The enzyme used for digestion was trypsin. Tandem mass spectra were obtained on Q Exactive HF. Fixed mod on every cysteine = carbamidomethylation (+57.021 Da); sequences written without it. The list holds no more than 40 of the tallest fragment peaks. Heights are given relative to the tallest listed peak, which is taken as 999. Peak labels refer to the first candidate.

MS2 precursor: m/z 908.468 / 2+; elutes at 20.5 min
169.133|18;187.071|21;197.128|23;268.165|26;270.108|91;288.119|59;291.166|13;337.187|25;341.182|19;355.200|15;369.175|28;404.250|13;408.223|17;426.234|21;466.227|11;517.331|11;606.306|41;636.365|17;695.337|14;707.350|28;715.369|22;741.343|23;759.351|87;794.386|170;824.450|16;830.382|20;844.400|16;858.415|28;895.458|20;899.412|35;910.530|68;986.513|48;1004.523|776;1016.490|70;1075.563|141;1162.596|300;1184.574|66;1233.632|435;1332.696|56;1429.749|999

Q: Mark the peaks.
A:
606.31  y6
707.35  y7
794.39  y8
1004.52  y10
1075.56  y11
1162.60  y12
1233.63  y13
1332.70  y14
1429.75  y15
715.37  y15^2
187.07  b2
288.12  b3
986.51  y10-H2O
270.11  b3-H2O
369.18  b4-H2O
466.23  b5-H2O
169.13  internal VP-CO
197.13  internal VP
268.17  internal PVA
426.23  internal PVASA

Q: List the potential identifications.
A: GETVPVASAPISTGTSDVK
Confidence: high

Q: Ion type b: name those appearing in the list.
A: b2 and b3.

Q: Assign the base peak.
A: m/z 1429.749 represents y15, namely the last 15 residues (PVASAPISTGTSDVK), charge 1+.

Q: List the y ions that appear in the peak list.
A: y6, y7, y8, y10, y11, y12, y13, y14 and y15.

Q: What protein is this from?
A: ZN622/Rei1/Reh1 zinc finger C2H2-type domain-containing protein (PPAR00522_LOCUS10025, A0A7S0UW75, Polytomella parva), residues 115 to 133.